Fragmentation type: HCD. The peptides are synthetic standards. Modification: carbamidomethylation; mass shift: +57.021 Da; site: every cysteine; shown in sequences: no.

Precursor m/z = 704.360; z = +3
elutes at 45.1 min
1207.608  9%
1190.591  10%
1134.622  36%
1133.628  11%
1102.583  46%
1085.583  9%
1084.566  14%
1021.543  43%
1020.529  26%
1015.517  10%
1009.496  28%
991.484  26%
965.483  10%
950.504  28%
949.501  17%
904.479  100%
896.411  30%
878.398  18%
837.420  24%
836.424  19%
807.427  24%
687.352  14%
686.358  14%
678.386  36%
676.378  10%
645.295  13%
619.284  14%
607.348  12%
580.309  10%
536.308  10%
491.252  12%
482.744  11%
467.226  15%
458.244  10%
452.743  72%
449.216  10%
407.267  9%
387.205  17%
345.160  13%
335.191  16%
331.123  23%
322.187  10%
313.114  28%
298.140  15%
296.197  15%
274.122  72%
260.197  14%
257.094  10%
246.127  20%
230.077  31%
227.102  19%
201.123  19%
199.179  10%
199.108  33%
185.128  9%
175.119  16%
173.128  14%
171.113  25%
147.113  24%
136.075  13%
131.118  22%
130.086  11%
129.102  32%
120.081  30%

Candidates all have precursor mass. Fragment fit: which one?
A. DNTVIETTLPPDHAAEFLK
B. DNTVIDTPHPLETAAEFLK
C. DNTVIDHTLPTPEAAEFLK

Final answer: C, DNTVIDHTLPTPEAAEFLK. The counts of b and y ions that match are 9 for A, 9 for B and 15 for C.

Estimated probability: 0.99
Peak labels:
147.113  y1+
260.197  y2+
407.267  y3+
536.308  y4+
607.348  y5+
678.386  y6+
807.427  y7+
904.479  y8+
452.743  y8++
1102.583  y10+
230.077  b2+
331.123  b3+
896.411  b8+
1009.496  b9+
1207.608  b11+
129.102  y1-H2O+
130.086  y1-NH3+
1084.566  y10-H2O+
313.114  b3-H2O+
878.398  b8-H2O+
991.484  b9-H2O+
171.113  internal PT-CO
173.128  internal TV-CO
199.108  internal PT
201.123  internal TV
227.102  internal PE
298.140  internal PEA
467.226  internal IDHT
120.081  imm(F)